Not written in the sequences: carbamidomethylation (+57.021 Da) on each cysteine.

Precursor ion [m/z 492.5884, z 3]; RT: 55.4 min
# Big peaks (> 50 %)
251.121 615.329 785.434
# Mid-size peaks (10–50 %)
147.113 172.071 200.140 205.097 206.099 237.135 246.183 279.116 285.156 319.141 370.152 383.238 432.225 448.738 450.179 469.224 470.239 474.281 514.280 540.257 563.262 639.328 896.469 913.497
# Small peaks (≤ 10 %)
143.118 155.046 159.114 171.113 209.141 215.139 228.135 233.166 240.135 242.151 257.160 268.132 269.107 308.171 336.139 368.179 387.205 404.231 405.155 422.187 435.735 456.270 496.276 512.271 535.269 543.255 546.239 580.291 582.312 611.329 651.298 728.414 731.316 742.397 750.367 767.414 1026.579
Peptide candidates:
- MFGNLQGLTMHVK: high
Chemical formula: C65H106N18O17S2
Mass error: +0.6 ppm
Bonds covered: 11 of 12
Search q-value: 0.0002
Protein's organism: Mus musculus
Stretches of unproven order: M1-F2
Explained peaks:
y1 147.113
y2 246.183
y3 383.238
y4 514.280
y5 615.329
y5^2+ 308.171
y6 728.414
y7 785.434
y8 913.497
y9 1026.579
b2 279.116
b3 336.139
b4 450.179
b5 563.262
y7-H2O 767.414
y8-NH3 896.469
y8-NH3^2+ 448.738
b5-NH3 546.239
b7-NH3 731.316
a2 251.121
a4 422.187
a5 535.269
int. GL-CO 143.118
int. GL 171.113
int. GN 172.071
int. NL-CO 200.140
int. FG 205.097
int. HV-CO 209.141
int. LT 215.139
int. NL 228.135
int. HV 237.135
int. LQ 242.151
int. MH 269.107
int. GNL 285.156
int. FGN 319.141
int. TMH 370.152
int. FGNL 432.225
int. TMHV 469.224

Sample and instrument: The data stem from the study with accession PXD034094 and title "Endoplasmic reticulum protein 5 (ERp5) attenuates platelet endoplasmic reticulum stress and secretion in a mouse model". Sample from Mus musculus. Recorded for this sample: genotype: wild type; material: platelet releasate; treatment: thrombin 0.5 U/ml; time: 5 min; sex: male. Enzyme: trypsin. The mass spectrometer used was Q Exactive HF, with HCD as the fragmentation method.